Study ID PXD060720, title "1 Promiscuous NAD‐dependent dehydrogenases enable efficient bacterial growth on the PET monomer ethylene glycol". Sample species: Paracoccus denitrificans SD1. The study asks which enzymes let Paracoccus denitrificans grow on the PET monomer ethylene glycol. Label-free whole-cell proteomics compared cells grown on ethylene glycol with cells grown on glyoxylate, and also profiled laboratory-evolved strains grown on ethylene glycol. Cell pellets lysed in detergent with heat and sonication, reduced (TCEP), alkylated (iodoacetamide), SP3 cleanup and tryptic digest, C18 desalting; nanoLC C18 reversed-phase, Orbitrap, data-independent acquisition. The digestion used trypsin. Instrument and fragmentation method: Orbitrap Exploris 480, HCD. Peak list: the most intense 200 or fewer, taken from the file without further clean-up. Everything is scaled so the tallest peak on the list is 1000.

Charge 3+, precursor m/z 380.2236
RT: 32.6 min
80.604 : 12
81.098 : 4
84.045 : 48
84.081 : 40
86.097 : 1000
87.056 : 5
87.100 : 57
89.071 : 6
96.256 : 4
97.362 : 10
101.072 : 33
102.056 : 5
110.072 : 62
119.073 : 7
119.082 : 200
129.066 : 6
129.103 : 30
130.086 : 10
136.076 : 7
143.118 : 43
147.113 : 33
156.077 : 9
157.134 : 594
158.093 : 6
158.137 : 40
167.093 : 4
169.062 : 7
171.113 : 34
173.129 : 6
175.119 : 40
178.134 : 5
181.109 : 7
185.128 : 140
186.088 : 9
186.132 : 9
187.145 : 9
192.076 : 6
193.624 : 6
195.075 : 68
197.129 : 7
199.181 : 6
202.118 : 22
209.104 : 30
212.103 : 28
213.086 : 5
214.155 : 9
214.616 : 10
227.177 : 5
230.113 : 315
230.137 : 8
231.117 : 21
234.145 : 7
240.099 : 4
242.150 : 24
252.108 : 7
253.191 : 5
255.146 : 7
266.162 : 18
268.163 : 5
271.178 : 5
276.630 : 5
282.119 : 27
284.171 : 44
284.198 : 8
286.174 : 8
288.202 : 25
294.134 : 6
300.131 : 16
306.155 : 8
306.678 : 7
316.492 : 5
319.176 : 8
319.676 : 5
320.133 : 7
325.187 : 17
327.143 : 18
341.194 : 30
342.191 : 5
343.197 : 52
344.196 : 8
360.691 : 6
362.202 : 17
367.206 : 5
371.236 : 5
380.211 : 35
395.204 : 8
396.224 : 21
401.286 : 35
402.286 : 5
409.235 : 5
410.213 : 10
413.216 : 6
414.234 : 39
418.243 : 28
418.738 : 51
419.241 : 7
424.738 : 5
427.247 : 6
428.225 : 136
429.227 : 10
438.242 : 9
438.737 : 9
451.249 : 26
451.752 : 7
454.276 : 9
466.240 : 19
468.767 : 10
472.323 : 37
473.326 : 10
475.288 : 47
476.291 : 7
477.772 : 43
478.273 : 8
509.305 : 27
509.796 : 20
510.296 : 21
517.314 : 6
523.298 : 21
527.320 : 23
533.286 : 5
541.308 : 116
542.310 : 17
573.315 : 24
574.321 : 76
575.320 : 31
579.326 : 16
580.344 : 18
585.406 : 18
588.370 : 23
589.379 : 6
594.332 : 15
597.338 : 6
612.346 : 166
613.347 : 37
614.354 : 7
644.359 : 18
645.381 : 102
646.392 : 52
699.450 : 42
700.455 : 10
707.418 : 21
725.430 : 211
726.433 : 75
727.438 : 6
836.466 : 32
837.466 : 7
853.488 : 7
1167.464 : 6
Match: AITQLALSGHK
Match confidence: secure
Alternatives: none
Modifications: none | Precursor mass error: -1.4 ppm | Explained intensity: 72% | From protein: Nucleoside-binding protein (Pden_1766, A1B2W9) | Location: 79-89 | Protein's organism: Paracoccus denitrificans | Precursor neutral mass: 1137.649 Da
What each peak is: y1 +K = 147.11, y2 +H = 284.17, y3 +G = 341.19, y4 +S = 428.23, y4^2+ = 214.62, y5 +L = 541.31, y6 +A = 612.35, y6^2+ = 306.68, y7 +L = 725.43, y8 +Q = 853.49, y8^2+ = 427.25, y9^2+ +T = 477.77, b2 +AI = 185.13, b3 +T = 286.17, b4 +Q = 414.23, b5 +L = 527.32, y1-H2O = 129.10, y1-NH3 = 130.09, y2-H2O = 266.16, y4-H2O = 410.21, y5-H2O = 523.30, y6-H2O = 594.33, y7-H2O = 707.42, y8-NH3 = 836.47, y8-H2O^2+ = 418.24, y8-NH3^2+ = 418.74, y9-H2O^2+ = 468.77, b3-H2O = 268.16, b4-H2O = 396.22, b5-H2O = 509.31, b5-NH3 = 510.30, b6-H2O = 580.34, a2 = 157.13, int TQ-CO = 202.12, int TQ-H2O = 212.10, int QL-CO = 214.16, int TQ = 230.11, int QL = 242.15, int SGH = 282.12, int ITQ-H2O = 325.19, int ITQ = 343.20, int LSGH = 395.20, Q-NH3 immonium = 84.05, K-NH3 immonium = 84.08, L/I immonium = 86.10, Q immonium = 101.07, H immonium = 110.07, L/I immonium M+1 = 87.10, a2 M+1 = 158.14, b2 M+1 = 186.13, int TQ M+1 = 231.12, y8-NH3^2+ M+1 = 419.24, y4 M+1 = 429.23, y9^2+ M+1 = 478.27, y5 M+1 = 542.31, y6 M+1 = 613.35, y6 M+2 = 614.35, y7 M+1 = 726.43, y7 M+2 = 727.44, y8-NH3 M+1 = 837.47